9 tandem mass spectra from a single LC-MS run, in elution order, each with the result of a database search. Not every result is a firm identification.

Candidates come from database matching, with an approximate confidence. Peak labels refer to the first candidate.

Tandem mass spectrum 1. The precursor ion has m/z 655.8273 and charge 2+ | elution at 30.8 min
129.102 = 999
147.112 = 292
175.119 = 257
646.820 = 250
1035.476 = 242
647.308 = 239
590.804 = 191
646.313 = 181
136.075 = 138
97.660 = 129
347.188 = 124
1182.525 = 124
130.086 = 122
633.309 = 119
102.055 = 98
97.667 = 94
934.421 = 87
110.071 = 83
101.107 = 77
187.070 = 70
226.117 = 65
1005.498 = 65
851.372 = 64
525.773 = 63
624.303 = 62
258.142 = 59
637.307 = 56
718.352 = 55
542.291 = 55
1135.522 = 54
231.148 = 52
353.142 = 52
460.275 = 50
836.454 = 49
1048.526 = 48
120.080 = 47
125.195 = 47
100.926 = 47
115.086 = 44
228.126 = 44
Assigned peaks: 129.102 y1-H2O | 147.112 y1 | 646.820 precursor-H2O²⁺ | 1035.476 y9 | 647.308 precursor-NH3²⁺ | 347.188 y3 | 1182.525 y10 | 130.086 y1-NH3 | 102.055 Imm-E | 934.421 y8 | 101.107 a1 | 851.372 b7 | 258.142 y2-H2O | 718.352 y6 | 460.275 y4 | 120.080 Imm-F
ID: KFTSEEEIAEK (prob. 95%)

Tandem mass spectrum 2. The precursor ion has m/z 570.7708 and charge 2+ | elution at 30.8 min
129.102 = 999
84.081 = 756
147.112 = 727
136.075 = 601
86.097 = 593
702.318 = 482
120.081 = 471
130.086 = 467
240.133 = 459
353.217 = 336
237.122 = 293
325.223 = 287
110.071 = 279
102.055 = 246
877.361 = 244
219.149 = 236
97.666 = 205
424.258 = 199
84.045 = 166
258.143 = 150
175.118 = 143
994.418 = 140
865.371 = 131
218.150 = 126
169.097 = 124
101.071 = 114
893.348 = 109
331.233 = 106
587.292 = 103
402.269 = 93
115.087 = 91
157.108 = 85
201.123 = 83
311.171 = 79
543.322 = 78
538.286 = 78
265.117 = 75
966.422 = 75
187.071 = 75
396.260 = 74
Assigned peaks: 129.102 y1-H2O | 84.081 Imm-K-NH3 | 147.112 y1 | 136.075 Imm-Y | 702.318 b6 | 120.081 Imm-F | 130.086 y1-NH3 | 102.055 Imm-E | 84.045 Imm-E-H2O | 258.143 y2-H2O | 994.418 b8 | 587.292 b5 | 966.422 y8-H2O
ID: RFPADDYEK (prob. 90%)

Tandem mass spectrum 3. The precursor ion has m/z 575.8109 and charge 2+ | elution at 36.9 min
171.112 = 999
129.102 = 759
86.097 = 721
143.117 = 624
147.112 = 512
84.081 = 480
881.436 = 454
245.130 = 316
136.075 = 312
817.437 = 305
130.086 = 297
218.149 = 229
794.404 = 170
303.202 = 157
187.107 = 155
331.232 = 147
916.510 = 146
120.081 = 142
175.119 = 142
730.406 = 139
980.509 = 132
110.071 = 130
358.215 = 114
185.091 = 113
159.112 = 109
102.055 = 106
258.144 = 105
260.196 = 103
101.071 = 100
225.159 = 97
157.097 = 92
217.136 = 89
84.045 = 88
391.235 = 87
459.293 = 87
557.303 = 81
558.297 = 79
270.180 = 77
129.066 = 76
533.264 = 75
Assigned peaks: 171.112 b2 | 129.102 y1-H2O | 143.117 a2 | 147.112 y1 | 84.081 Imm-K-NH3 | 881.436 y9 | 817.437 y9-CH4SO | 130.086 y1-NH3 | 794.404 y8 | 303.202 y3 | 916.510 y10-CH4SO | 730.406 y8-CH4SO | 980.509 y10 | 258.144 int AVS | 459.293 y5 | 270.180 b3
ID: VAVSSTM[Oxidation]GVGVK (prob. 95%)

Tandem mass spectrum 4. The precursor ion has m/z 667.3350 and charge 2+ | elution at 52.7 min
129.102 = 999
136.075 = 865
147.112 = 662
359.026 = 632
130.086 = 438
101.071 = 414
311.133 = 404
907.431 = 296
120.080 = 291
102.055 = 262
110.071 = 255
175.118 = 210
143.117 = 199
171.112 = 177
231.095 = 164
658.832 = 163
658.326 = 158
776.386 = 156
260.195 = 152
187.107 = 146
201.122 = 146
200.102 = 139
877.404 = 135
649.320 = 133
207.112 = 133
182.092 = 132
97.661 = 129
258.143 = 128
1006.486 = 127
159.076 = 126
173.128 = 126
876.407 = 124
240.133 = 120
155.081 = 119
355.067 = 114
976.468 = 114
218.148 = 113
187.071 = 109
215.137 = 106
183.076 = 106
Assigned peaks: 129.102 y1-H2O | 147.112 y1 | 130.086 y1-NH3 | 101.071 a1 | 311.133 b3-NH3 | 907.431 y7 | 102.055 Imm-E | 658.832 precursor-H2O²⁺ iso1 | 658.326 precursor-H2O²⁺ | 776.386 y6 | 260.195 y2 | 200.102 b2 | 182.092 b2-H2O | 183.076 b2-NH3
ID: QAQVMQQEMLK (prob. 90%)

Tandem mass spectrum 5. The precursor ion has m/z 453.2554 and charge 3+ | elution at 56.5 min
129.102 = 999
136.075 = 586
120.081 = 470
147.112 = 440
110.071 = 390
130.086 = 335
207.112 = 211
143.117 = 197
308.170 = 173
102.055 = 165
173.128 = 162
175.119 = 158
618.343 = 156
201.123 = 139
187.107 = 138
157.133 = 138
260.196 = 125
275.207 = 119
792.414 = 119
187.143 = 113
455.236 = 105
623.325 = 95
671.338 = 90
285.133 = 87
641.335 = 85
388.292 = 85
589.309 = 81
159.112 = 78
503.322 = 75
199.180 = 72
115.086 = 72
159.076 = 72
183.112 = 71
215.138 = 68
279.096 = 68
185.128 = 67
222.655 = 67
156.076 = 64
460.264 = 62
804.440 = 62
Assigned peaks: 129.102 y1-H2O | 120.081 Imm-F | 147.112 y1 | 110.071 Imm-H | 130.086 y1-NH3 | 143.117 a2 | 308.170 b3 | 618.343 y5 | 187.107 int VS | 275.207 y2 | 455.236 b4 | 623.325 b6-H2O | 285.133 int HF | 641.335 b6 | 388.292 y3 | 159.112 int VS-CO | 503.322 y4 | 804.440 y7
ID: AVHFVSVDDIKK (prob. 99%)

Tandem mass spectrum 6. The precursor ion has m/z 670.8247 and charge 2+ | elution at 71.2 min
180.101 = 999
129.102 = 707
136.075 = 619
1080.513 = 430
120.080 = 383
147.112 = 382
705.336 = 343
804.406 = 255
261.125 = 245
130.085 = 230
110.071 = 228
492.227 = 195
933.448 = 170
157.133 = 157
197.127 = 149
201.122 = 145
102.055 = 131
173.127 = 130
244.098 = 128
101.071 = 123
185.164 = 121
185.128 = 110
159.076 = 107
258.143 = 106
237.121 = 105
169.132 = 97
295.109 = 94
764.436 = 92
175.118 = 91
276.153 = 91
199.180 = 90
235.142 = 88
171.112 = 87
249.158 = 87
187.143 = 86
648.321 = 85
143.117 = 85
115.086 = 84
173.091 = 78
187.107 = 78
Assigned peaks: 129.102 y1-H2O | 1080.513 y10 | 120.080 Imm-F | 147.112 y1 | 705.336 y7 | 804.406 y8 | 261.125 b2 | 130.085 y1-NH3 | 492.227 y4 | 933.448 y9 | 197.127 b2-CH4SO | 102.055 Imm-E | 258.143 y2-H2O | 276.153 y2 | 648.321 y6
ID: IM[Oxidation]FEVGGVSEEK (prob. 99%)

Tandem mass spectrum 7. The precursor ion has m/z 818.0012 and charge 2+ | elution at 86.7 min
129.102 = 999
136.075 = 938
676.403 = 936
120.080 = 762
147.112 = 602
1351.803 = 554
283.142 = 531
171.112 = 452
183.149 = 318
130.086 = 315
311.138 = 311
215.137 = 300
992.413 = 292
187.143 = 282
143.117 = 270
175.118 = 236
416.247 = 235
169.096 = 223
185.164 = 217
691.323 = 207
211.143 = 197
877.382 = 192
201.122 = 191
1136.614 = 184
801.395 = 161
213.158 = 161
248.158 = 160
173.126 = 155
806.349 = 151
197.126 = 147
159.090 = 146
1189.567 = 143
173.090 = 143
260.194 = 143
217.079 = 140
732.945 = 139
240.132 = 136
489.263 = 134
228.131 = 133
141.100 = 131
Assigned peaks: 129.102 y1-H2O | 676.403 y14²⁺ | 147.112 y1 | 1351.803 y14 | 171.112 b2 | 130.086 y1-NH3 | 143.117 a2 | 416.247 y4 | 248.158 y2 | 732.945 y15²⁺ | 240.132 int PAA | 228.131 int GLG
ID: AVIPAAGLGTRVLPATK (prob. 80%); else other (prob. 20%)

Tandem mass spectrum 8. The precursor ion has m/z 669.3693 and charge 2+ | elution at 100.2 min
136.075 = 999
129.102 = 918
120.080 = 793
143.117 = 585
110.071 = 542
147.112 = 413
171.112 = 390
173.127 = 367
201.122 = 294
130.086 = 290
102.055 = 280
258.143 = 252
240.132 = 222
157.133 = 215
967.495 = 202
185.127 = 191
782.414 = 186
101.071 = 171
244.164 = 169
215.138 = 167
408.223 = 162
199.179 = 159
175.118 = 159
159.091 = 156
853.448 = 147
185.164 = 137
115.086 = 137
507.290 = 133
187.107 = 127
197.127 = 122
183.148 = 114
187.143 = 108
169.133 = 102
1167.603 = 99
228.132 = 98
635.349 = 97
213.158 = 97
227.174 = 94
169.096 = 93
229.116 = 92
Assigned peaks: 129.102 y1-H2O | 120.080 Imm-F | 143.117 a2 | 147.112 y1 | 171.112 b2 | 130.086 y1-NH3 | 258.143 b3 | 240.132 b3-H2O | 967.495 y8 | 782.414 y6 | 101.071 Imm-Q | 408.223 y3 | 853.448 y7 | 507.290 y4 | 1167.603 y10 | 635.349 y5
ID: AVSLNAFQVNFK (prob. 90%)

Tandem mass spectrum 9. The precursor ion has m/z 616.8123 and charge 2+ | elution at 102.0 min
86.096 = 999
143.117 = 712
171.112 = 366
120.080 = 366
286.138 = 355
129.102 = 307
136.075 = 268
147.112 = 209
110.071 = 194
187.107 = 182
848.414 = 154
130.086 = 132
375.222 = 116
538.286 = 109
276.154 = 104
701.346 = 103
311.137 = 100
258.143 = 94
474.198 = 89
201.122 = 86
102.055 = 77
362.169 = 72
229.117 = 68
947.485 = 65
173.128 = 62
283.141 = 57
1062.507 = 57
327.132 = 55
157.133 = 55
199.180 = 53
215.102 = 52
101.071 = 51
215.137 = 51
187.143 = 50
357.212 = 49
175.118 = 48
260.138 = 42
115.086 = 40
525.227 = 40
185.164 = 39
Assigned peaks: 86.096 Imm-L/I | 143.117 a2 | 171.112 b2 | 120.080 Imm-F | 286.138 b3 | 129.102 y1-H2O | 136.075 Imm-Y | 147.112 y1 | 187.107 int DV-CO | 848.414 y6 | 130.086 y1-NH3 | 375.222 y3 | 538.286 y4 | 276.154 y2 | 701.346 y5 | 311.137 int FY | 258.143 a3 | 474.198 int FYY | 201.122 int LD-CO | 102.055 Imm-E | 362.169 int DVF | 229.117 int LD | 947.485 y7 | 283.141 int FY-CO | 1062.507 y8 | 327.132 int YY | 215.102 int DV | 357.212 y3-H2O
ID: GLDVFYYVEK (prob. 99%)

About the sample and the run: Peptides were produced with trypsin as the protease. Fragmentation: HCD; instrument: Q Exactive Plus.